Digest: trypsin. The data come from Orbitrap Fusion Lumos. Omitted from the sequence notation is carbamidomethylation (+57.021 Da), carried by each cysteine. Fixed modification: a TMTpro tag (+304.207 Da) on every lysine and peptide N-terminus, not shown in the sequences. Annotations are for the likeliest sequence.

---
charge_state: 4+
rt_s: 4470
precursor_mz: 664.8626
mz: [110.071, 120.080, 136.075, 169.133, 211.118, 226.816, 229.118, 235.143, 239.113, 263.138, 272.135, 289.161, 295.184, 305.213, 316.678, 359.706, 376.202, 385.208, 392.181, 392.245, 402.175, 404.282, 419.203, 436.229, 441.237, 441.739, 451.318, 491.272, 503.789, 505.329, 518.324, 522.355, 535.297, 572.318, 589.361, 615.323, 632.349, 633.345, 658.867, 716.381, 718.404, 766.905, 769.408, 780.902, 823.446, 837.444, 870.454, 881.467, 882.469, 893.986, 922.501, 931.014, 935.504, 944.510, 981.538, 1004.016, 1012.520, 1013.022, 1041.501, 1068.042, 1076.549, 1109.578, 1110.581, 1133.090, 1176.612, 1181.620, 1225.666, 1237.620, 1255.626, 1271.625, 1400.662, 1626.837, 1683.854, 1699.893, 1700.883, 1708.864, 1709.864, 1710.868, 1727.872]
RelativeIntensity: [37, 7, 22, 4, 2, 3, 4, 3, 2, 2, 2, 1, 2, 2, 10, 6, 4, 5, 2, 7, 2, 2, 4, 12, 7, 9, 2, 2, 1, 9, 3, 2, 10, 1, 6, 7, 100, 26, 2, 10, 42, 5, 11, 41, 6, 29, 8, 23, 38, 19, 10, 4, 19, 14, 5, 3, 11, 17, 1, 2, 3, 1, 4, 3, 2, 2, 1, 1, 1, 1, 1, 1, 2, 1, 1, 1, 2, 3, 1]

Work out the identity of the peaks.
289.16	y2
436.23	y3
535.30	y4
632.35	y5
316.68	y5²⁺
769.41	y6
385.21	y6²⁺
870.45	y7
1225.67	y10
1012.52	y17²⁺
1076.55	y18²⁺
1133.09	y19²⁺
392.25	b1
505.33	b2
658.87	b9²⁺
716.38	b10²⁺
780.90	b11²⁺
837.44	b12²⁺
893.99	b13²⁺
944.51	b14²⁺
272.14	y2-NH3
419.20	y3-NH3
615.32	y5-NH3
1004.02	y17-NH3²⁺
1068.04	y18-NH3²⁺
935.50	b14-H2O²⁺
211.12	int. TH-CO
239.11	int. TH
110.07	immonium H
120.08	immonium F
305.21	whole tag
1013.02	y17²⁺ M+1

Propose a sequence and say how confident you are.
SIQPAMLRDDEILTHPVFNR
Confidence in the match: 99%
Competing matches: nothing close

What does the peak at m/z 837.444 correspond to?
The peak at m/z 837.444 is assigned to b12²⁺, which represents the first 12 residues (SIQPAMLRDDEI), charge 2+.

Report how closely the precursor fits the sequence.
+3.2 ppm, based on a calculated m/z of 664.8605.

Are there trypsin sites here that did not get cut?
Yes: after R8 (1 in all).

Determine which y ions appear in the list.
y2, y3, y4, y5, y6, y7, y10, y17, y18 and y19.